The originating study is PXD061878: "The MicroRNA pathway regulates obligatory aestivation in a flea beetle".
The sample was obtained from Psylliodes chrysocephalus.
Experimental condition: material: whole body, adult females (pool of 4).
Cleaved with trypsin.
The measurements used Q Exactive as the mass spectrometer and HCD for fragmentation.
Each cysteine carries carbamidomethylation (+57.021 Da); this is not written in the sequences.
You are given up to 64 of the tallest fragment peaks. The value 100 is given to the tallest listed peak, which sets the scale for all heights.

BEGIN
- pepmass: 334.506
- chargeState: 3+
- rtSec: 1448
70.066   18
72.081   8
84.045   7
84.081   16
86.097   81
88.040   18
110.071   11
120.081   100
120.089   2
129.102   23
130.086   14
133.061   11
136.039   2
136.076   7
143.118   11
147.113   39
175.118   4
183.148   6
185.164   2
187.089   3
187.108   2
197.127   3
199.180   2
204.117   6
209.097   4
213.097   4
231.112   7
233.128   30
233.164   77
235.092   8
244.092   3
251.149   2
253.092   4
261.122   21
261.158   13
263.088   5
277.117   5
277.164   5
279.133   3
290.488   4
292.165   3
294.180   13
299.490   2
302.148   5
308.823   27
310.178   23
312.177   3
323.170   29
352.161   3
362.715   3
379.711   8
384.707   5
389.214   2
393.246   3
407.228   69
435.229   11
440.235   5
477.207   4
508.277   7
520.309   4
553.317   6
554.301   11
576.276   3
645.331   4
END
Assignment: DQIHDVFK
Certainty: 99%
Lower-ranked matches: none in contention
Mods: none | Formula: C45H68N12O14 | Theoretical neutral mass: 1000.4978 Da | Intensity explained: 49% | Backbone bonds with an ion: 6 of 7 | Taxon: Psylliodes chrysocephalus | Measured neutral mass: 1000.496 Da | Order taken from the database: D1-Q2
Annotation: 147.113 [y1 +K]; 294.180 [y2 +F]; 393.246 [y3 +V]; 197.127 [y3^2]; 508.277 [y4 +D]; 645.331 [y5 +H]; 323.170 [y5^2]; 379.711 [y6^2 +I]; 244.092 [b2 +DQ]; 129.102 [y1-H2O]; 130.086 [y1-NH3]; 435.229 [y7-NH3^2]; 477.207 [b4-NH3]; 88.040 [a1]; 251.149 [internal IH]; 253.092 [internal HD]; 352.161 [internal HDV]; 72.081 [imm V]; 84.045 [imm Q-NH3]; 84.081 [imm K-NH3]; 86.097 [imm L/I]; 110.071 [imm H]; 120.081 [imm F]